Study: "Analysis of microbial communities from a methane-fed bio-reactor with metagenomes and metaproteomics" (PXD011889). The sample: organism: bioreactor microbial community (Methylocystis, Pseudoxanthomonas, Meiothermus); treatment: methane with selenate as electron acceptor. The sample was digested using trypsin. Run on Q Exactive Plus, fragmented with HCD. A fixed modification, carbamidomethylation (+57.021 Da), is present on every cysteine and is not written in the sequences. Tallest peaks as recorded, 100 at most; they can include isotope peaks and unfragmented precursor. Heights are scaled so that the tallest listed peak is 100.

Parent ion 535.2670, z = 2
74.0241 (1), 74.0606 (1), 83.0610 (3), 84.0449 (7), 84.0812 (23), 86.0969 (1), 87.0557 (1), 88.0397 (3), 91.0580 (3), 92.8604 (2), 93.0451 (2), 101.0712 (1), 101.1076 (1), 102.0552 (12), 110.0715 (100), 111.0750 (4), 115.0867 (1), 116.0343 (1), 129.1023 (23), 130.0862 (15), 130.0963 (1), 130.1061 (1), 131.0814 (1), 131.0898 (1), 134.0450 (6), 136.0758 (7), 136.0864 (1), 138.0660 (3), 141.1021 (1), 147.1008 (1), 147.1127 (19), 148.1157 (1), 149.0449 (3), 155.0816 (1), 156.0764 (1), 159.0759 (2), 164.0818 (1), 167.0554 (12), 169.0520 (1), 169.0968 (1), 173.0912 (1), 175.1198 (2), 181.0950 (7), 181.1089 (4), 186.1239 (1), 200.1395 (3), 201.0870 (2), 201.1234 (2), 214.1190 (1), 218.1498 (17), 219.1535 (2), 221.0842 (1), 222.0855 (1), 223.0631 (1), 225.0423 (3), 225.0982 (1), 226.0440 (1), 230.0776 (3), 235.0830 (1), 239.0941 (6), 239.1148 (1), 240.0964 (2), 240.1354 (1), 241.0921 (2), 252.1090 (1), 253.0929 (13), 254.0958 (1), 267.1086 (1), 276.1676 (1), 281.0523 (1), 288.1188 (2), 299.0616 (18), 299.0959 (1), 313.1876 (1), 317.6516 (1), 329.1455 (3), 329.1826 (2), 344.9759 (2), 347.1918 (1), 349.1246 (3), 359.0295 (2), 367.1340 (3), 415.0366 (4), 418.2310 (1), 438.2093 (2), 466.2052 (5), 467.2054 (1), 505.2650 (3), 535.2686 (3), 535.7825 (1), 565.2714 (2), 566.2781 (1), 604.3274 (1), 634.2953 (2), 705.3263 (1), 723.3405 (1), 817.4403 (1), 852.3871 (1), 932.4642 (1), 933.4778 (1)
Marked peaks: -
Peptide call: none found